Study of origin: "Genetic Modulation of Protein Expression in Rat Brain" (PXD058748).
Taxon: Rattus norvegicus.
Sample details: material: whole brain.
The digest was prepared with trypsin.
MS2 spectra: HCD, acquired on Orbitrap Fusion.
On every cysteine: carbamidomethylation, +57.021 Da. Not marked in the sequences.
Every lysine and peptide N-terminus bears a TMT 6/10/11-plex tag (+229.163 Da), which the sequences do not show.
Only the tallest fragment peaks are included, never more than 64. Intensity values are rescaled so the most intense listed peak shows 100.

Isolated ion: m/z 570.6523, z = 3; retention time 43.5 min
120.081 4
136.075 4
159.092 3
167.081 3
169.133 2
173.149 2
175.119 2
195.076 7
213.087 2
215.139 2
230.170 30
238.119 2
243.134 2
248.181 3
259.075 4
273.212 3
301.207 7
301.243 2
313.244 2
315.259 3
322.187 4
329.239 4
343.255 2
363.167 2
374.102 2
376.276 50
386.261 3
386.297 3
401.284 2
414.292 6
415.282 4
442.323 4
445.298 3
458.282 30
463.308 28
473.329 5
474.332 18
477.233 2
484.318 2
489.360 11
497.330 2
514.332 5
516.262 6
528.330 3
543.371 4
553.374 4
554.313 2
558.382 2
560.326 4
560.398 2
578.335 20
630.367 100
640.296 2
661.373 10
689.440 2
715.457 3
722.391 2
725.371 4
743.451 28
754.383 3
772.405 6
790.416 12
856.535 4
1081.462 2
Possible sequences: {"AITDIIEM(ox)DSK": 0.99}
Mods: oxidation on M8 | Elemental formula: C68[13C]8H130N14[15N]2O25S | Theoretical neutral mass: 1708.9323 Da | Intensity explained: 64% | Backbone bonds with an ion: 9 of 10 | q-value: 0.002 | Protein: RAB guanine nucleotide exchange factor 1 (Rabgef1, A0A8I6ABA8) | Location: 295-305 | Species: Rattus norvegicus | Measured neutral mass: 1708.935 Da
Annotation:
internal IT	215.139
cleaved tag	230.170
internal IE	243.134
a1	273.212
b1	301.207
y1	376.276
a2	386.297
b2	414.292
y2-H2O	445.298
y2	463.308
b3-H2O	497.330
y3-H2O	560.326
y3	578.335
b4	630.367
y4-CH4SO	661.373
a5	715.457
y4	725.371
b5	743.451
y5-CH4SO	790.416
b6	856.535